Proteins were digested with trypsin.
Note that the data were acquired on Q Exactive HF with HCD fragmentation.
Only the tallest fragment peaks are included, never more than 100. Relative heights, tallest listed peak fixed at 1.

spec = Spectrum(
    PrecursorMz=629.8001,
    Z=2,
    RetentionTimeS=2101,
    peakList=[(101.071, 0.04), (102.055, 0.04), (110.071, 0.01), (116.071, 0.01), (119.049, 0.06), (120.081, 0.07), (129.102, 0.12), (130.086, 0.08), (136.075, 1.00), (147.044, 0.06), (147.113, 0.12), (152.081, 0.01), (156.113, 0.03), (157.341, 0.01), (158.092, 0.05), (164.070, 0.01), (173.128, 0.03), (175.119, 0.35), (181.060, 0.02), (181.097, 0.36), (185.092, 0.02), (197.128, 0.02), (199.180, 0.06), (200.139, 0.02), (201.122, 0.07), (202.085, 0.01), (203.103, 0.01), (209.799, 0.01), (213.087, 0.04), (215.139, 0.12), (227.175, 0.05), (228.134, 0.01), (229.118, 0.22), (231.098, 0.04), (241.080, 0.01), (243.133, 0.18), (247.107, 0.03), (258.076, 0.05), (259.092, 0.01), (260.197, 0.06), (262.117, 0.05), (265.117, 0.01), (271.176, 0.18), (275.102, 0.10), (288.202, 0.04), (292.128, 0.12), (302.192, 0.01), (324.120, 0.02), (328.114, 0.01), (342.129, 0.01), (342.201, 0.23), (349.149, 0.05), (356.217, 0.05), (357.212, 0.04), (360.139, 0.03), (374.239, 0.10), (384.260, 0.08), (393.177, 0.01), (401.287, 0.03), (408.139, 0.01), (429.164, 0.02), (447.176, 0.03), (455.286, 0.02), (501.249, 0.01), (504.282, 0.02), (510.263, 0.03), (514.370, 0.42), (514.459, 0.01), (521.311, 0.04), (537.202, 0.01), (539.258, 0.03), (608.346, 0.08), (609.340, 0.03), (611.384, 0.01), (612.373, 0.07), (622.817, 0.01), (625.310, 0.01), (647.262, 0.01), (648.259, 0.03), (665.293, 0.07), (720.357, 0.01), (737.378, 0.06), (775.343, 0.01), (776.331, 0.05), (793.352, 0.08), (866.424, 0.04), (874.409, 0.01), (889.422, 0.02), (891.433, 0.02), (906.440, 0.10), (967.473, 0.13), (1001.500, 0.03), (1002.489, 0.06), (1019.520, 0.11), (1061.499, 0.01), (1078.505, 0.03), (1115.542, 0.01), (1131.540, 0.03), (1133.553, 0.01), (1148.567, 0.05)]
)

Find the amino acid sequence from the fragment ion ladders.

Neutral precursor mass: 1257.586 Da, from m/z 629.8001 at charge 2+.

y series, C-terminal end first, starting from the mass of water plus a proton (19.018):
y1 147.113: +128.095 = K
y2 260.197: +113.084 = L/I
y3 374.239: +114.042 = N
y4 521.311: +147.072 = F
y5 608.346: +87.035 = S
y6 737.378: +129.032 = E
y7 866.424: +129.046 = E
y8 967.473: +101.049 = T
The gap from the last y ion to the whole peptide (MH+) is 291.12, which corresponds to possibly Q + Y

b-ion ladder, read starting at the N-terminus, from a single proton (1.007):
b2 292.128: +291.121 = possibly Q + Y
b3 393.177: +101.049 = T

Sequence with mass gaps: [291.121]TEESFNLK. Leu and Ile weigh the same, so both are written L.

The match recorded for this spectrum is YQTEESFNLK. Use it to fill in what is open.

The gap of 291.121 is YQ, calculated 291.122.
Whole peptide: calculated 1257.588 Da, measured 1257.586.

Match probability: 99%
What each peak is:
101.071  immonium Q
102.055  immonium E
120.081  immonium F
129.102  y1-H2O
130.086  y1-NH3
136.075  immonium Y
147.113  y1
260.197  y2
275.102  b2-NH3
292.128  b2
342.129  int. TEE-H2O
349.149  int. SFN
357.212  y3-NH3
360.139  int. TEE
374.239  y3
393.177  b3
504.282  y4-NH3
521.311  y4
608.346  y5
720.357  y6-NH3
737.378  y6
866.424  y7
967.473  y8
1078.505  y9-NH3